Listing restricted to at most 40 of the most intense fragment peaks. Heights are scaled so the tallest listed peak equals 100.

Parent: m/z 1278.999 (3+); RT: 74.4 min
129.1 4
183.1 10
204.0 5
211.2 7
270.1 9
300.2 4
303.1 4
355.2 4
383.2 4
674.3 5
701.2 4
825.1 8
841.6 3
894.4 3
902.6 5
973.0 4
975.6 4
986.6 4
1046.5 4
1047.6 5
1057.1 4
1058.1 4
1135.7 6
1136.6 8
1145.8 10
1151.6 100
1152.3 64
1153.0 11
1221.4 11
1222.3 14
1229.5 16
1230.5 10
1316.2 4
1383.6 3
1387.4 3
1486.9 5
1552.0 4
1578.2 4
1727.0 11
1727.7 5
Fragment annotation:
y6 701.2
y11 1229.5
y15^2 825.1
y18^2 +KPA 973.0
y28^2 1486.9
y33^2 1727.0
b3 +TAP 270.1
b4 +L 383.2
b4-H2O^2 183.1
b11-H2O 1047.6
a4 355.2
y11 iso1 1230.5
Proposed sequence: TAPLPPASQTTPLQMALN[Deamidated]GKPAPPPQSQSPEVEQLGR
Reliability: 0.25
Not ruled out: TAPLPPASQTTPLQMALNGKPAPPPQSQSPEVEQLGR isolated at M+1 0.20; TAPLPPASQTTPLQ[Deamidated]MALNGKPAPPPQSQSPEVEQLGR 0.05; something unlisted 0.50
Measured neutral mass: 3833.975 Da

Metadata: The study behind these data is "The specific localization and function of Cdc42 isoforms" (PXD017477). The biological source of the sample is Homo sapiens. Recorded for this sample: strain: HEK; material: cell lysate; extract: GFP-Trap immunoprecipitation, on-bead trypsin/LysC digest; time: 2 days after transfection. Cleaved with trypsin. Spectra were acquired by HCD fragmentation; the instrument was Orbitrap Fusion. MS2 resolution: low (0.5 m/z tolerance).